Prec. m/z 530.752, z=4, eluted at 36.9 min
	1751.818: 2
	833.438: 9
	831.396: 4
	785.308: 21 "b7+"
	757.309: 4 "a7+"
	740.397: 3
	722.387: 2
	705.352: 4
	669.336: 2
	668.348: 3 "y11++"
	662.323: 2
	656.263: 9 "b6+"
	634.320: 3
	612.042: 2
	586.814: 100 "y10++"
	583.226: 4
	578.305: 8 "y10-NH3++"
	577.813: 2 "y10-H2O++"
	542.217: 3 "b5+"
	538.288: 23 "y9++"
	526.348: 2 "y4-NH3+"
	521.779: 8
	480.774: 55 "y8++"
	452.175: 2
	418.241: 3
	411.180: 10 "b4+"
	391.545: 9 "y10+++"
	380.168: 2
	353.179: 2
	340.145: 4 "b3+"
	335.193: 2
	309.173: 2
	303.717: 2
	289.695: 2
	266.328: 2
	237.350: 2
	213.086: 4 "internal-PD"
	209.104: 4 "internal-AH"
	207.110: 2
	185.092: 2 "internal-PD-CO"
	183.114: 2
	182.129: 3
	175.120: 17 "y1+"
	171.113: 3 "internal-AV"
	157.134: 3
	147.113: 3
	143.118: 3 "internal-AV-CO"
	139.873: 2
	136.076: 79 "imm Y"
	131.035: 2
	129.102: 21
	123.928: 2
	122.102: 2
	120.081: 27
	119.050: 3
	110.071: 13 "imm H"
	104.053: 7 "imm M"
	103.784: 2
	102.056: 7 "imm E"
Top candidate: MAHAMNEYPDSC[Carbamidomethyl]AVLVRR
ID confidence: 0.99
Next best: none close
PTMs: carbamidomethylation on C12 | Monoisotopic mass: 2118.9761 Da | Intensity explained: 74% | Backbone bonds with an ion: 9 of 17 | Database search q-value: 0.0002 | Order not fixed by the main ion series: M1-H3, S11-R17

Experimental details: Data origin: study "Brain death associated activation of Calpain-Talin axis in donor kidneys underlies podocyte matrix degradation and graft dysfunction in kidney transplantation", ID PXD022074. Organism: Homo sapiens. Protease for the digest: trypsin. Spectrometer: Q Exactive HF.